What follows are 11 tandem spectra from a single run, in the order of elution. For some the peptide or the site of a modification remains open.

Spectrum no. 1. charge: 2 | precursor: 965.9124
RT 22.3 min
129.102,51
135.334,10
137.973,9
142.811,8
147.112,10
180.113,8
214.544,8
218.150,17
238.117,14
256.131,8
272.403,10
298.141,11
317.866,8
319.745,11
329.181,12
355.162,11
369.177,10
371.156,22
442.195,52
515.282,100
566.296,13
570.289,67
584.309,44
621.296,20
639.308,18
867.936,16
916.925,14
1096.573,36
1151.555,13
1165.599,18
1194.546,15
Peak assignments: [(147.112, "y1 +K"), (218.150, "y2 +A"), (515.282, "y5 +PAE"), (1194.546, "y11"), (371.156, "b4"), (442.195, "b5 +A"), (570.289, "b6 +K"), (129.102, "y1-H2O"), (329.181, "y3-H2O"), (584.309, "y6-H3PO4"), (1096.573, "y11-H3PO4"), (639.308, "b7-H3PO4"), (916.925, "p-H3PO4 2+"), (298.141, "internal PAE"), (355.162, "internal PGEA"), (369.177, "internal PAEA")]
Match: SPGEAKS[Phospho]PSEAKS[Phospho]PAEAK
How sure: fairly confident
Could also be: nothing close
Elemental formula: C74H125N21O35P2 | Monoisotopic mass: 1929.8122 Da | Backbone bonds with an ion: 7 of 17 | Protein's organism: Mus musculus

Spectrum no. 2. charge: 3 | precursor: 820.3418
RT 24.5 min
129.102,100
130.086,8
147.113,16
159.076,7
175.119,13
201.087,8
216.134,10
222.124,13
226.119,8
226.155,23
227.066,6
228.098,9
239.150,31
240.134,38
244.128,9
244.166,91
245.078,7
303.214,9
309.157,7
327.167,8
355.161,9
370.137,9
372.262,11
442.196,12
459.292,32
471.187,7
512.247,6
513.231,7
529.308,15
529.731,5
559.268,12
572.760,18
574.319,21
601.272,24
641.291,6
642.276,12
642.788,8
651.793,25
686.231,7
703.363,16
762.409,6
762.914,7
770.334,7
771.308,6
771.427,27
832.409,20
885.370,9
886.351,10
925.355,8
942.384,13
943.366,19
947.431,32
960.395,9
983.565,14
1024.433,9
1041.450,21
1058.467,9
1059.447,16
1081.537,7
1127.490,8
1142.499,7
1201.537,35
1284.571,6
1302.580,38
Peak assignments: [(147.113, "y1 +K"), (244.166, "y2 +P"), (372.262, "y3 +K"), (459.292, "y4 +S"), (574.319, "y5 +D"), (703.363, "y6 +E"), (832.409, "y7 +E"), (947.431, "y8 +D"), (960.395, "b9"), (129.102, "y1-H2O"), (130.086, "y1-NH3"), (226.155, "y2-H2O"), (1058.467, "y9-NH3"), (529.731, "y9-NH3 2+"), (572.760, "y10-H3PO4 2+"), (1201.537, "y11-H3PO4"), (601.272, "y11-H3PO4 2+"), (1302.580, "y12-H3PO4"), (651.793, "y12-H3PO4 2+"), (239.150, "b2-H2O"), (240.134, "b2-NH3"), (327.167, "b3-NH3"), (442.196, "b4-NH3"), (512.247, "b5-H2O"), (513.231, "b5-NH3"), (641.291, "b6-H2O"), (642.276, "b6-NH3"), (770.334, "b7-H2O"), (771.308, "b7-NH3"), (886.351, "b8-NH3"), (942.384, "b9-H2O"), (1041.450, "b10-H2O"), (1142.499, "b11-H2O"), (159.076, "internal TG"), (201.087, "internal AE"), (216.134, "internal KS"), (227.066, "internal ED-H2O"), (245.078, "internal ED")]
Match: QKSDAEEDGVTGS[Phospho]QDEEDSKPK
How sure: confident
Could also be: nothing close
Elemental formula: C94H152N27O48P | Monoisotopic mass: 2458.0021 Da | Backbone bonds with an ion: 9 of 21 | Protein's organism: Mus musculus

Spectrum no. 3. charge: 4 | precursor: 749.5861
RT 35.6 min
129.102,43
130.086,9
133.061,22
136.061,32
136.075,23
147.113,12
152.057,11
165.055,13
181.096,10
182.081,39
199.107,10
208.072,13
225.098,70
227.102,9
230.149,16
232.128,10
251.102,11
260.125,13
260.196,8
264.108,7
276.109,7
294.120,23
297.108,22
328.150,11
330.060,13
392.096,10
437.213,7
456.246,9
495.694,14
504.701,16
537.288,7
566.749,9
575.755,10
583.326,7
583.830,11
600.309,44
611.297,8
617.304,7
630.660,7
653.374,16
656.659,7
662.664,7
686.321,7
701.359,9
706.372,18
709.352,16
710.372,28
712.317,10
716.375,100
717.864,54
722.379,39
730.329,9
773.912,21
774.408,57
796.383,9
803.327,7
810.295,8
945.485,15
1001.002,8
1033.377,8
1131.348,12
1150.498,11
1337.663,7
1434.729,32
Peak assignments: [(147.113, "y1 +K"), (260.196, "y2 +I"), (653.374, "y5 +HQQ"), (1337.663, "y11"), (1434.729, "y12 +P"), (717.864, "y12 2+"), (945.485, "y16 2+"), (630.660, "y16 3+"), (225.098, "b2 +SH"), (392.096, "b3 +S[Phospho]"), (129.102, "y1-H2O"), (130.086, "y1-NH3"), (709.352, "y12-NH3 2+"), (294.120, "b3-H3PO4"), (730.329, "b7-H3PO4"), (810.295, "b7-H2O"), (504.701, "b9-H3PO4 2+"), (328.150, "internal PET"), (437.213, "internal PTHT"), (456.246, "internal PETK")]
Match: SHS[Phospho]PTHTPT[Phospho]PETKPPTEDELHQQIK
How sure: tentative
Could also be: SHS[Phospho]PTHT[Phospho]PTPETKPPTEDELHQQIK, doubtful; SHS[Phospho]PT[Phospho]HTPTPETKPPTEDELHQQIK, doubtful
The peaks do not settle the modification site.
Protein's organism: Mus musculus

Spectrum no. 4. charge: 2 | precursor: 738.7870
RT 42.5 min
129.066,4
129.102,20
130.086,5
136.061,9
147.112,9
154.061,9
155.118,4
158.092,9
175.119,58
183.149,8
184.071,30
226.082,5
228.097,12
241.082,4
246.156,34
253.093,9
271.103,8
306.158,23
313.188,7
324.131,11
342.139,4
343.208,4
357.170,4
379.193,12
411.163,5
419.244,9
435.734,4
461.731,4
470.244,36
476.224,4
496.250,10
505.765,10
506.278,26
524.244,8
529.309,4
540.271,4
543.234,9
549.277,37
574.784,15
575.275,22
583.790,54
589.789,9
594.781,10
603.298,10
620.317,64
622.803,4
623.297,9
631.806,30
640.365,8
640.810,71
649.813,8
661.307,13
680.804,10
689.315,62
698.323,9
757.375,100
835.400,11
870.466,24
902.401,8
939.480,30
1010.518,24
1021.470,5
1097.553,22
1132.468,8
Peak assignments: [(175.119, "y1 +R"), (306.158, "y2 +M"), (419.244, "y3 +L"), (506.278, "y4 +S"), (620.317, "y5 +N"), (757.375, "y6 +H"), (379.193, "y6 2+"), (870.466, "y7 +L"), (435.734, "y7 2+"), (158.092, "y1-NH3"), (603.298, "y5-NH3"), (939.480, "y8-H3PO4"), (470.244, "y8-H3PO4 2+"), (1010.518, "y9-H3PO4"), (505.765, "y9-H3PO4 2+"), (1097.553, "y10-H3PO4"), (549.277, "y10-H3PO4 2+"), (184.071, "b3-H3PO4"), (271.103, "b4-H3PO4"), (342.139, "b5-H3PO4")]
Match: GGS[Phospho]SAS[Phospho]LHNSLMR
How sure: confident
Could also be: nothing close
Elemental formula: C52H91N19O25P2S | Monoisotopic mass: 1475.5629 Da | Backbone bonds with an ion: 7 of 12 | Protein's organism: Mus musculus

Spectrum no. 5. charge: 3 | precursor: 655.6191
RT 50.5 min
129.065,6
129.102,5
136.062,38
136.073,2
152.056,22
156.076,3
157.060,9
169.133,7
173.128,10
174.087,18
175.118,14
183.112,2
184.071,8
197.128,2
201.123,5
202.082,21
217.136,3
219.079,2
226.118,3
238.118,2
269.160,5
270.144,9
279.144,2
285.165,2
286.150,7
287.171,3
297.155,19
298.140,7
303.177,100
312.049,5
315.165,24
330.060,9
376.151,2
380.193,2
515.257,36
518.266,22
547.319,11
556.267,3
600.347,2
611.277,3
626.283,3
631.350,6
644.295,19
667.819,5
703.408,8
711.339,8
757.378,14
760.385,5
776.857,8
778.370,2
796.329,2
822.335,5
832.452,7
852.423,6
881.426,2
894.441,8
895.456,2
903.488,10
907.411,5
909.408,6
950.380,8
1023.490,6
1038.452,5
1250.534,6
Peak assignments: [(175.118, "y1 +R"), (303.177, "y2 +Q"), (515.257, "y4 +PD"), (644.295, "y5 +E"), (757.378, "y6 +L"), (894.441, "y7 +H"), (1023.490, "y8 +E"), (202.082, "b2 +NS"), (315.165, "b3 +L"), (285.165, "y2-H2O"), (286.150, "y2-NH3"), (626.283, "y5-H2O"), (611.277, "y10-H3PO4 2+"), (667.819, "y11-H3PO4 2+"), (711.339, "y12-H3PO4 2+"), (776.857, "y13-H3PO4 2+"), (184.071, "b2-H2O"), (297.155, "b3-H2O"), (298.140, "b3-NH3"), (174.087, "a2"), (287.171, "a3"), (173.128, "internal SL-CO"), (183.112, "internal SL-H2O"), (201.123, "internal SL"), (219.079, "internal MS"), (380.193, "internal EHL")]
Match: NSLMSLS[Phospho]EEHLEPDQR
How sure: confident
Could also be: nothing close
Elemental formula: C77H126N23O33PS | Monoisotopic mass: 1963.8347 Da | Backbone bonds with an ion: 9 of 15 | Protein's organism: Mus musculus

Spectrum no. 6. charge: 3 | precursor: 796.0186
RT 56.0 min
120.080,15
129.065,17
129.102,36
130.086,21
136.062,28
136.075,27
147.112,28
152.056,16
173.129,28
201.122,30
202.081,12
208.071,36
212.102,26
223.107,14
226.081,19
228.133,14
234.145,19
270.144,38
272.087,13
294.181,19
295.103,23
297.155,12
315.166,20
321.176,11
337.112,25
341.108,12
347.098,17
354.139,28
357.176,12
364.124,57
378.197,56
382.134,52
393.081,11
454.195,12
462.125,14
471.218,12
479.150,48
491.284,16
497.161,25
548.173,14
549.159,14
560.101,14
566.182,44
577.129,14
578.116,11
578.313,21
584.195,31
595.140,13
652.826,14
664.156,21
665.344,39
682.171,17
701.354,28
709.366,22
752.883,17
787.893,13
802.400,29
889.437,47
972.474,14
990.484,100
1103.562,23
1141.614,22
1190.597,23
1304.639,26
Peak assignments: [(147.112, "y1 +K"), (234.145, "y2 +S"), (321.176, "y3 +S"), (378.197, "y4 +G"), (491.284, "y5 +I"), (578.313, "y6 +S"), (665.344, "y7 +S"), (802.400, "y8 +H"), (889.437, "y9 +S"), (990.484, "y10 +T"), (1103.562, "y11 +I"), (1190.597, "y12 +S"), (1304.639, "y13 +N"), (652.826, "y13 2+"), (709.366, "y14 2+ +L"), (752.883, "y15 2+ +S"), (226.081, "b2 +[Gln->pyro-Glu]-QN"), (393.081, "b3 +S[Phospho]"), (595.140, "b5 +SD"), (682.171, "b6 +S"), (129.102, "y1-H2O"), (130.086, "y1-NH3"), (972.474, "y10-H2O"), (787.893, "y16-NH3 2+"), (208.071, "b2-H2O"), (295.103, "b3-H3PO4"), (382.134, "b4-H3PO4"), (497.161, "b5-H3PO4"), (577.129, "b5-H2O"), (578.116, "b5-NH3"), (584.195, "b6-H3PO4"), (664.156, "b6-H2O"), (173.129, "internal SI-CO"), (201.122, "internal SI"), (202.081, "internal NS"), (228.133, "internal LN"), (297.155, "internal SLN-H2O"), (315.166, "internal SLN")]
Match: [Gln->pyro-Glu]-QNS[Phospho]SDSISSLNSITSHSSIGSSK
How sure: confident
Could also be: nothing close
Elemental formula: C92H153N28O44P | Monoisotopic mass: 2385.0333 Da | Backbone bonds with an ion: 19 of 22 | Protein's organism: Mus musculus

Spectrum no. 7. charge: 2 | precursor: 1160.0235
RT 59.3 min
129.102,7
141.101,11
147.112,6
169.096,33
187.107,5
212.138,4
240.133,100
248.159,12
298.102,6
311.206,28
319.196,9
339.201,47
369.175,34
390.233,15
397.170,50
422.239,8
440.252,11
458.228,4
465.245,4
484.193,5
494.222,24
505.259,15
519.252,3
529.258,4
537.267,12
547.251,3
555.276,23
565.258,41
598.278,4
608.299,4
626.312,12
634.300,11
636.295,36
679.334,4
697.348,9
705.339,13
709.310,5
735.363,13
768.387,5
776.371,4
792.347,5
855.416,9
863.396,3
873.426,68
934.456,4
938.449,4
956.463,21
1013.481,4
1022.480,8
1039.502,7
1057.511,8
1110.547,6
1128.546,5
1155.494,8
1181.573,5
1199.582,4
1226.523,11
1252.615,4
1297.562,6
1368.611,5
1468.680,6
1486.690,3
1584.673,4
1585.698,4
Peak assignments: [(147.112, "y1 +K"), (248.159, "y2 +T"), (319.196, "y3 +A"), (390.233, "y4 +A"), (505.259, "y5 +D"), (634.300, "y6 +E"), (705.339, "y7 +A"), (776.371, "y8 +A"), (873.426, "y9 +P"), (1155.494, "y11 +TT[Phospho]"), (1226.523, "y12 +A"), (1297.562, "y13 +A"), (1584.673, "y16 +TDA"), (298.102, "b3 +[Gln->pyro-Glu]-QAD"), (397.170, "b4 +V"), (494.222, "b5 +P"), (565.258, "b6 +A"), (636.295, "b7 +A"), (735.363, "b8 +V"), (1022.480, "b11 +TDA"), (129.102, "y1-H2O"), (855.416, "y9-H2O"), (956.463, "y10-H3PO4"), (1057.511, "y11-H3PO4"), (1128.546, "y12-H3PO4"), (1199.582, "y13-H3PO4"), (1486.690, "y16-H3PO4"), (547.251, "b6-H2O"), (369.175, "a4"), (537.267, "a6"), (608.299, "a7"), (141.101, "internal PA-CO"), (169.096, "internal PA"), (240.133, "internal PAA"), (339.201, "internal VPAA"), (555.276, "internal PAAVTD")]
Match: [Gln->pyro-Glu]-QADVPAAVTDAAATT[Phospho]PAAEDAATK
How sure: fairly confident
Could also be: nothing close
Elemental formula: C94H152N25O41P | Monoisotopic mass: 2318.0315 Da | Backbone bonds with an ion: 18 of 23 | Protein's organism: Mus musculus

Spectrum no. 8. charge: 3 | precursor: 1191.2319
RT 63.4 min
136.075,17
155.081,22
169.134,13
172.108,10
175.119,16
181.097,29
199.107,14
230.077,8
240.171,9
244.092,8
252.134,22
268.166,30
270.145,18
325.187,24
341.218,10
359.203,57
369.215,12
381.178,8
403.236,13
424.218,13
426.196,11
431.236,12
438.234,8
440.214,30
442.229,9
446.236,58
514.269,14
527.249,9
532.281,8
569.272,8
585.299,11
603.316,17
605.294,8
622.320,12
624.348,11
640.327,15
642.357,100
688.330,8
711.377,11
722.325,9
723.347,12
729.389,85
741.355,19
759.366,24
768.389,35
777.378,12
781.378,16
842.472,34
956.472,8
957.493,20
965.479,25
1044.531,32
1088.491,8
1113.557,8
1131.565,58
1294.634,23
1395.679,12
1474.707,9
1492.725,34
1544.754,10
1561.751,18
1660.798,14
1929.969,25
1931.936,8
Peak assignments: [(175.119, "y1 +R"), (359.203, "y3 +PS"), (446.236, "y4 +S"), (642.357, "y6 +PV"), (729.389, "y7 +S"), (842.472, "y8 +I"), (957.493, "y9 +D"), (1044.531, "y10 +S"), (1131.565, "y11 +S"), (1294.634, "y12 +Y"), (1395.679, "y13 +T"), (1492.725, "y14 +P"), (442.229, "b5"), (605.294, "b6 +Y"), (777.378, "b8 +TA"), (1544.754, "b15"), (624.348, "y6-H2O"), (711.377, "y7-H2O"), (1113.557, "y11-H2O"), (1474.707, "y14-H2O"), (1561.751, "y15-H3PO4"), (781.378, "y15-H3PO4 2+"), (1929.969, "y19-H3PO4"), (965.479, "y19-H3PO4 2+"), (424.218, "b5-H2O"), (688.330, "b7-H2O"), (759.366, "b8-H2O"), (155.081, "internal PG"), (181.097, "internal PT-H2O"), (199.107, "internal PT"), (244.092, "internal QD"), (252.134, "internal TAP-H2O"), (268.166, "internal PGL"), (270.145, "internal TAP"), (325.187, "internal PVQ"), (369.215, "internal TAPV"), (440.214, "internal PVQD"), (527.249, "internal PVQDS"), (603.316, "internal PGLYTA"), (640.327, "internal PVQDSL"), (136.075, "imm Y")]
Match: SSPGLYTAPVQDSLQPTAVS[Phospho]PTYSSDISPVSPSR
How sure: confident
Could also be: nothing close
Elemental formula: C152H240N39O58P | Monoisotopic mass: 3570.6767 Da | Backbone bonds with an ion: 16 of 33 | Protein's organism: Mus musculus

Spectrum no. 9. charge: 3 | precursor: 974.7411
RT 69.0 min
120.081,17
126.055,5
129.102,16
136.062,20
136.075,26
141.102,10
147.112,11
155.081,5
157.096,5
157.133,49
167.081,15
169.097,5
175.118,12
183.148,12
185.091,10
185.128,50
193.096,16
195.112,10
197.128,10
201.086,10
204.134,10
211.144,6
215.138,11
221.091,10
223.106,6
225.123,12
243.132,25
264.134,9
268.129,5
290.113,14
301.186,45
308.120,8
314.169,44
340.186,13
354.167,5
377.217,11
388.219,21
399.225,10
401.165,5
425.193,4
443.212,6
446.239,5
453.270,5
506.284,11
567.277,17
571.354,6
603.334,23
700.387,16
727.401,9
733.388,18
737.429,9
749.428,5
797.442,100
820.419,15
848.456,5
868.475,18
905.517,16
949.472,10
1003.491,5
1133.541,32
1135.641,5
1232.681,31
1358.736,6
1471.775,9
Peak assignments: [(147.112, "y1 +K"), (204.134, "y2 +G"), (301.186, "y3 +P"), (388.219, "y4 +S"), (733.388, "y7 +PTF"), (820.419, "y8 +S"), (949.472, "y9 +E"), (1133.541, "y11 +PS"), (567.277, "y11 2+"), (221.091, "b2 +GY"), (308.120, "b3 +S"), (129.102, "y1-H2O"), (290.113, "b3-H2O"), (193.096, "a2"), (401.165, "internal PSES"), (120.081, "imm F"), (136.075, "imm Y")]
Match: GYSYFTGSS[Phospho]PPLS[Phospho]PSTPSESPTFSPGK
How sure: doubtful
Could also be: GYSYFTGS[Phospho]SPPLS[Phospho]PSTPSESPTFSPGK, doubtful; GYSYFTGSSPPLS[Phospho]PST[Phospho]PSESPTFSPGK, doubtful; GYSYFTGSSPPLS[Phospho]PS[Phospho]TPSESPTFSPGK, doubtful
The peaks do not settle the modification site.

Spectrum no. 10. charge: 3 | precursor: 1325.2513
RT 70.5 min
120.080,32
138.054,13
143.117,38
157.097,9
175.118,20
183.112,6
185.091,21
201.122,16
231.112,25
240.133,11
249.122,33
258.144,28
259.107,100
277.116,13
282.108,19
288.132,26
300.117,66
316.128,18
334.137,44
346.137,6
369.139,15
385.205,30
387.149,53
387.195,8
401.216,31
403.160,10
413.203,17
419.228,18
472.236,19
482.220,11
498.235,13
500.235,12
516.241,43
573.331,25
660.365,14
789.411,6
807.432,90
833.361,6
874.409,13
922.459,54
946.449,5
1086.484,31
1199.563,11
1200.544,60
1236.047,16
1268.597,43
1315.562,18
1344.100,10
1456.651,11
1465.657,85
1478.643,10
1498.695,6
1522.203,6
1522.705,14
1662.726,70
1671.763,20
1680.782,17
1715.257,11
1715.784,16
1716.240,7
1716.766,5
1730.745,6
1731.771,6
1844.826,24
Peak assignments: [(175.118, "y1 +R"), (573.331, "y5"), (660.365, "y6 +S"), (807.432, "y7 +F"), (922.459, "y8 +D"), (1200.544, "y10 +YD"), (1315.562, "y11 +D"), (1478.643, "y12 +Y"), (1662.726, "y14 +PS"), (277.116, "b2 +EF"), (334.137, "b3 +G"), (833.361, "b8"), (946.449, "b9 +I"), (789.411, "y7-H2O"), (1844.826, "y16-H3PO4"), (1236.047, "y23-H3PO4 2+"), (1465.657, "y27-H3PO4 2+"), (1522.203, "y28-H3PO4 2+"), (1671.763, "y31-H3PO4 2+"), (1715.257, "y32-H3PO4 2+"), (259.107, "b2-H2O"), (316.128, "b3-H2O"), (516.241, "b5-H2O"), (1199.563, "b24-H3PO4 2+"), (249.122, "a2"), (157.097, "internal SP-CO"), (183.112, "internal IS-H2O"), (185.091, "internal SP"), (201.122, "internal IS"), (240.133, "internal GIS-H2O"), (258.144, "internal GIS"), (282.108, "internal PSD-H2O"), (300.117, "internal PSD"), (385.205, "internal ISPS"), (387.149, "internal SPSD"), (413.203, "internal PSDI"), (120.080, "imm F"), (1522.705, "y28-H3PO4 2+ 13C")]
Match: EFGISPSDIPFSQGGGSRPDLS[Phospho]PSYDYDDFSPSITR
How sure: fairly confident
Could also be: nothing close
Elemental formula: C172H250N43O64P | Monoisotopic mass: 3972.7367 Da | Backbone bonds with an ion: 13 of 35 | Protein's organism: Mus musculus

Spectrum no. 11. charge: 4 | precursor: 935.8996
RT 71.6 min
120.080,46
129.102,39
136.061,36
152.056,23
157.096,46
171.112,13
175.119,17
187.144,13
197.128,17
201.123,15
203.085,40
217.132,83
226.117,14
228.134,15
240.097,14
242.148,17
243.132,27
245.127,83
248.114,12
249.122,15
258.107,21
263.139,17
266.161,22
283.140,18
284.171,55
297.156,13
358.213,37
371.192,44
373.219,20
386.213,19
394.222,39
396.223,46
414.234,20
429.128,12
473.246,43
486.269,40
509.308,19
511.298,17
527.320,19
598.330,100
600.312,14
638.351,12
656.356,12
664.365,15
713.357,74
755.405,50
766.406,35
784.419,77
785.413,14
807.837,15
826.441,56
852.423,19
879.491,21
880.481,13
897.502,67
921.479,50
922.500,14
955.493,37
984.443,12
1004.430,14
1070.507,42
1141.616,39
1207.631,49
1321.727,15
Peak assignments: [(284.171, "y2 +HK"), (511.298, "y4 +VQ"), (598.330, "y5 +S"), (713.357, "y6 +D"), (826.441, "y7 +L"), (1070.507, "y9 +DE"), (171.112, "b2 +LG"), (228.134, "b3 +G"), (414.234, "b5 +SV"), (527.320, "b6 +L"), (656.356, "b7 +E"), (784.419, "b8 +Q"), (897.502, "b9 +I"), (1141.616, "b11 +PF"), (129.102, "y1-H2O"), (266.161, "y2-H2O"), (394.222, "y3-H2O"), (297.156, "b4-H2O"), (396.223, "b5-H2O"), (509.308, "b6-H2O"), (638.351, "b7-H2O"), (766.406, "b8-H2O"), (879.491, "b9-H2O"), (880.481, "b9-NH3"), (217.132, "internal PF-CO"), (240.097, "internal EQ-H2O"), (242.148, "internal QI"), (243.132, "internal LE"), (245.127, "internal PF"), (258.107, "internal EQ"), (358.213, "internal IPF"), (371.192, "internal LEQ"), (486.269, "internal QIPF"), (600.312, "internal PFLQN"), (120.080, "imm F")]
Match: LGGSVLEQIPFLQNC[Carbamidomethyl]EDEDS[Phospho]DEDDELDSVQHK
How sure: fairly confident
Could also be: nothing close
Elemental formula: C152H235N40O66PS | Monoisotopic mass: 3739.5720 Da | Backbone bonds with an ion: 14 of 31 | Protein's organism: Mus musculus

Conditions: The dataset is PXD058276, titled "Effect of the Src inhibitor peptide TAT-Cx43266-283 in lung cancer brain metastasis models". The sample analysed here came from Mus musculus. Sample conditions: extract: phosphopeptides (titanium dioxide enrichment). enzyme=trypsin. The experiment used Q Exactive as its mass spectrometer.